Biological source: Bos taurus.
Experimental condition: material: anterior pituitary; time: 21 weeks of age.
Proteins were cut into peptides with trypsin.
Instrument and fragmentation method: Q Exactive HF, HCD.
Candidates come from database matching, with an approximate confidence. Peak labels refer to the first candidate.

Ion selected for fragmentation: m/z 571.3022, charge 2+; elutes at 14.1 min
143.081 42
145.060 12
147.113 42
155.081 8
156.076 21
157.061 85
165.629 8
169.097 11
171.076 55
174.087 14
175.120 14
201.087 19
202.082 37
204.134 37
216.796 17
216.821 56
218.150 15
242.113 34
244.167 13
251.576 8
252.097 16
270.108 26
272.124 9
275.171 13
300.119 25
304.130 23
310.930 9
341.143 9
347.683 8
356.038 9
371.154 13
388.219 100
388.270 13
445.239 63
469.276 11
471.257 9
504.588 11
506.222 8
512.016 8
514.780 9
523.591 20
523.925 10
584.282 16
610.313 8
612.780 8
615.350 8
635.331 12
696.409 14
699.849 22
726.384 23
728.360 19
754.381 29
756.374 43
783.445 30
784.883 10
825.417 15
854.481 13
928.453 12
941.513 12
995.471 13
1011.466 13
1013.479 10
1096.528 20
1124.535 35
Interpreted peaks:
y1 +K	147.11
y2 +G	204.13
y3 +A	275.17
y5 +PP	469.28
y7 +AR	696.41
y8 +S	783.45
y9 +A	854.48
y10 +S	941.51
y10++	471.26
y11++ +S	514.78
b2 +(ac)-AS	201.09
b3-H2O	270.11
b4-H2O	341.14
First choice: (ac)-ASSASARPPAGK
Match probability: 99%
Modified residues: acetylation on the N-terminus; Calculated mass: 1140.5887 Da; Precursor mass error: +1.0 ppm; Cleavages seen: 9 of 11; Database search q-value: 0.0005; Protein match: Zinc finger protein 830 (ZNF830, A3KN01); Location: 2-13; Residues the ladder does not order: A6-R7